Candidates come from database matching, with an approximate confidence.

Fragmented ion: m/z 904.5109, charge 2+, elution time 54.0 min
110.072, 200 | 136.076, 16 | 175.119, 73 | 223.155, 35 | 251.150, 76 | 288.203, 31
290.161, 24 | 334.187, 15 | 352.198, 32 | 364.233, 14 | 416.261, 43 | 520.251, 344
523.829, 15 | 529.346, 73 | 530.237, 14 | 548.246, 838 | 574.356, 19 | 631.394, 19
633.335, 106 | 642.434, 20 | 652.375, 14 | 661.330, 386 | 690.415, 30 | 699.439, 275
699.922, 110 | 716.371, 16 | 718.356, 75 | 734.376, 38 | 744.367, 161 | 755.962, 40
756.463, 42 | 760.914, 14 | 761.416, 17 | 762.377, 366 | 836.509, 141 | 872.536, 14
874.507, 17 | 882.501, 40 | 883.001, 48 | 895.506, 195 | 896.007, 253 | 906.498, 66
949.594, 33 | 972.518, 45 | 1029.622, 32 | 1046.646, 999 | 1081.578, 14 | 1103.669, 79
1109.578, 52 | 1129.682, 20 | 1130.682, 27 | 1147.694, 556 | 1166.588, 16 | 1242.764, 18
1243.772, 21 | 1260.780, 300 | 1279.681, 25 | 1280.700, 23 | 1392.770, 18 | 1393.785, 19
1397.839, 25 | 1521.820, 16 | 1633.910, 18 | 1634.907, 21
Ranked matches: {"[-17.0265]-QGELHLTPLHGILQLR": 0.99}
Modified residues: cyclisation to pyroglutamate on the N-terminus; Monoisotopic mass: 1807.0105 Da; Precursor mass error: -1.8 ppm; Explained intensity: 87%; Protein: DNA-directed RNA polymerase III subunit RPC5 (POLR3E, Q9NVU0); Residues: 121-136; Protein's organism: Homo sapiens
Fragment assignments:
- 175.119: y_1 +R
- 288.203: y_2 +L
- 416.261: y_3 +Q
- 529.346: y_4 +L
- 642.434: y_5 +I
- 836.509: y_7 +HG
- 949.594: y_8 +L
- 1046.646: y_9 +P
- 523.829: y_9++
- 1147.694: y_10 +T
- 574.356: y_10++
- 1260.780: y_11 +L
- 1397.839: y_12 +H
- 755.962: y_13++ +L
- 548.246: b_5
- 661.330: b_6 +L
- 762.377: b_7 +T
- 972.518: b_9 +PL
- 1109.578: b_10 +H
- 1166.588: b_11 +G
- 1279.681: b_12 +I
- 1392.770: b_13 +L
- 760.914: b_14++ +Q
- 1633.910: b_15 +L
- 1029.622: y_9-NH3
- 1129.682: y_10-H2O
- 1242.764: y_11-H2O
- 690.415: y_12-H2O++
- 530.237: b_5-H2O
- 744.367: b_7-H2O
- 520.251: a_5
- 633.335: a_6
- 1081.578: a_10
- 895.506: precursor-H2O++
- 896.007: precursor-NH3++
- 223.155: int. LH-CO
- 251.150: int. LH
- 334.187: int. HLT-H2O
- 352.198: int. HLT
- 364.233: int. LHL
- 631.394: int. PLHGIL
- 110.072: imm. H
- 756.463: y_13++ isotope
- 761.416: b_14++ isotope
- 1130.682: y_10-H2O isotope
- 1243.772: y_11-H2O isotope
- 1393.785: b_13 isotope
- 1634.907: b_15 isotope

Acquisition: The material is from Homo sapiens. Protease: trypsin. Fragmentation technique: HCD.